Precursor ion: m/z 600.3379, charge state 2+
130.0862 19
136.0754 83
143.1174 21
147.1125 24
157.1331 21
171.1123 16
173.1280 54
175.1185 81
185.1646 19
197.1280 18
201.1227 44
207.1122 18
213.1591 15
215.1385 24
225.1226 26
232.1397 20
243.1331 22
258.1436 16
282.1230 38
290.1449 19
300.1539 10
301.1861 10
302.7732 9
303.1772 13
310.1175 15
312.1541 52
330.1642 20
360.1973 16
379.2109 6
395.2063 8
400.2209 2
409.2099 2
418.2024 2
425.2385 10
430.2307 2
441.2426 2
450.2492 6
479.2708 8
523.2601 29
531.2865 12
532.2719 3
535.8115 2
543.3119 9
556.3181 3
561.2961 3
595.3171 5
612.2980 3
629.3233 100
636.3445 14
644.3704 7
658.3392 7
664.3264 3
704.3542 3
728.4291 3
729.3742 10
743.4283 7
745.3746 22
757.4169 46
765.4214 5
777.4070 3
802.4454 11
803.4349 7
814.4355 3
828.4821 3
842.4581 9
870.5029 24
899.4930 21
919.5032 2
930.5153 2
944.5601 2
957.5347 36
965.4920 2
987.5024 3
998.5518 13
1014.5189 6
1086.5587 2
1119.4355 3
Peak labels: y1 (175.1185) | y2 (290.1449) | y4 (532.2719) | y5 (629.3233) | y6 (757.4169) | y6(2+) (379.2109) | y7 (870.5029) | y8 (957.5347) | y8(2+) (479.2708) | y9(2+) (535.8115) | b2 (243.1331) | b3 (330.1642) | y5-17 (612.2980) | b2-18 (225.1226) | b3-18 (312.1541) | b4-18 (425.2385) | a2 (215.1385)
Putative peptide: (ac)-SISIKPLEDR - 99%
PTMs: acetylation on the N-terminus | Explained intensity: 39% | Bond coverage: 8 of 9 | Order taken from the database: L7-E8

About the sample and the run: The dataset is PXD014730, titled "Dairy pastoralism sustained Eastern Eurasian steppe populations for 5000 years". The sample: organism: Homo sapiens (ancient); material: dental calculus; extract: demineralized, SP3 protein extraction. Proteins were cut into peptides with trypsin. Mass spectrometer: Q Exactive.